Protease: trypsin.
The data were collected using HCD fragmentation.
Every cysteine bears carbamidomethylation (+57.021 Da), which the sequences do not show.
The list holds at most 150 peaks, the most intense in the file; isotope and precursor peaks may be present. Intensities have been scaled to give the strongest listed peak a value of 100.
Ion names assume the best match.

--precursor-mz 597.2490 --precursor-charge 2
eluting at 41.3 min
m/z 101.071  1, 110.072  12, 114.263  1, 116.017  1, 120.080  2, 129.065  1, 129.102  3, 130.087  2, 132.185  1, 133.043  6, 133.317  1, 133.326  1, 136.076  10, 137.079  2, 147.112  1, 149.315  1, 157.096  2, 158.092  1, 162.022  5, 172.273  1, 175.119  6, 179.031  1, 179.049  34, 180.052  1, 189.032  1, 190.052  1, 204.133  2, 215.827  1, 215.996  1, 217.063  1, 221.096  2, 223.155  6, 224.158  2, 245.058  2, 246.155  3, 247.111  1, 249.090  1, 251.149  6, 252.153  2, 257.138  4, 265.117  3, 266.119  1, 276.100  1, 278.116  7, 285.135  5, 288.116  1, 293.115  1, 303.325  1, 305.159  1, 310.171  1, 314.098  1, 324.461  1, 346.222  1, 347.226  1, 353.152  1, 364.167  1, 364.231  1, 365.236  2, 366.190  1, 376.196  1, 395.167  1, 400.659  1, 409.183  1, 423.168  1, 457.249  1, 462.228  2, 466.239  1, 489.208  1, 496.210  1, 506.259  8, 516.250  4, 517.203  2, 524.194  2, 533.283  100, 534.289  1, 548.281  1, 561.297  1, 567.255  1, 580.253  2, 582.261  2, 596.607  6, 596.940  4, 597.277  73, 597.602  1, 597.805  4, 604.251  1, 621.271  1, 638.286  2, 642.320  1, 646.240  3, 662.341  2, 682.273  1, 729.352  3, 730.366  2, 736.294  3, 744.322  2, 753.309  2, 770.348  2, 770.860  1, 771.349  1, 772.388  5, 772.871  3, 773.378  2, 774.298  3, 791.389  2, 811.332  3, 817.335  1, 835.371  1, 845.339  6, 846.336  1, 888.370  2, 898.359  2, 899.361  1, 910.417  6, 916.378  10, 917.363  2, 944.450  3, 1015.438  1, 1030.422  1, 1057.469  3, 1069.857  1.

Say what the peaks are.
ion	m/z
y1	179.05
y2	278.12
y9	1030.42
b4	517.20
b5	646.24
b6	774.30
b7	845.34
b7++	423.17
b8	916.38
b9	1015.44
b8-H2O	898.36
a4	489.21
int HEQ	395.17
int THEQ	496.21
imm(Q)	101.07
imm(H)	110.07
imm(C(cam))	133.04
imm(Y)	136.08
imm(Y) iso1	137.08
y1 iso1	180.05
b7 iso1	846.34
b8-H2O iso1	899.36

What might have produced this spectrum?
YDTHEQAAVC
Conf.: almost certain

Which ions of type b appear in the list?
b4, b5, b6, b7, b8 and b9.

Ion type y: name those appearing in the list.
y1, y2 and y9.